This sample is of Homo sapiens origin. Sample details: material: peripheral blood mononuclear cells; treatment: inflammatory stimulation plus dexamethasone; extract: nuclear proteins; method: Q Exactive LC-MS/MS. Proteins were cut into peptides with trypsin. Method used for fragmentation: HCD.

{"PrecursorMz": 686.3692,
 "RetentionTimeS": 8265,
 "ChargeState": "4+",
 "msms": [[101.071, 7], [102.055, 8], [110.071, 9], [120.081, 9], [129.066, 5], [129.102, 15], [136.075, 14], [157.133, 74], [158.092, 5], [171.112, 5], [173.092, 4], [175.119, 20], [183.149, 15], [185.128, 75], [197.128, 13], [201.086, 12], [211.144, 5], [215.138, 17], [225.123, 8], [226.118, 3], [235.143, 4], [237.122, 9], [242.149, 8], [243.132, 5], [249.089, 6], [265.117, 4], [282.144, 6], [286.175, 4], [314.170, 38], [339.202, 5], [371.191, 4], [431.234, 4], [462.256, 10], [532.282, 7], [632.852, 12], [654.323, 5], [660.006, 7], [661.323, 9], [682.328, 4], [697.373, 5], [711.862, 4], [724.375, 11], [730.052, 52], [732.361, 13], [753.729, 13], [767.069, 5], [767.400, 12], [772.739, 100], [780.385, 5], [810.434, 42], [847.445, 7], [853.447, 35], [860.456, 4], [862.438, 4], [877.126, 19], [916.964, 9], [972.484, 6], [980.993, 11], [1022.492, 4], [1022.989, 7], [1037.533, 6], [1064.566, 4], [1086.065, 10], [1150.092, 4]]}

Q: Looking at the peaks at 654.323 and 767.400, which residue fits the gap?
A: Taking the difference yields 113.077, in agreement with leucine or isoleucine (L/I), residue mass 113.084.

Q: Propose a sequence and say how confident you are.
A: LAEIGAPIQGNREELVERLQSYTR
Posterior probability: 99%

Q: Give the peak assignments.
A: y1 at 175.119; y5 at 654.323; y6 at 767.400; y7++ at 462.256; y10++ at 632.852; y11++ at 697.373; y16+++ at 660.006; y18+++ at 730.052; y19+++ at 753.729; y20+++ at 772.739; y21+++ at 810.434; y22+++ at 853.447; y23+++ at 877.126; b2 at 185.128; b3 at 314.170; b11 at 1064.566; y1-NH3 at 158.092; y15-NH3++ at 916.964; y16-NH3++ at 980.993; y17-NH3++ at 1037.533; y18-NH3++ at 1086.065; y20-NH3++ at 1150.092; a2 at 157.133; a3 at 286.175; internal GA at 129.066; internal IG at 171.112; internal AE-CO at 173.092; internal PI-CO at 183.149; internal AE at 201.086; internal PI at 211.144; internal EI-CO at 215.138; internal EI-H2O at 225.123; internal GAP at 226.118; internal YT-CO at 237.122; internal IQ at 242.149; internal EI at 243.132; internal YT at 265.117; internal PIQ at 339.202; internal AEIG at 371.191; Imm-Q at 101.071; Imm-E at 102.055; Imm-Y at 136.075
Probably co-isolated: AIM(+15.99)TYVSSFYHAFSGAQKAETAANR, 4+, precursor 685.08. Ions: y4 at 431.234; y5 at 532.282; y6 at 661.323; y7 at 732.361; y8 at 860.456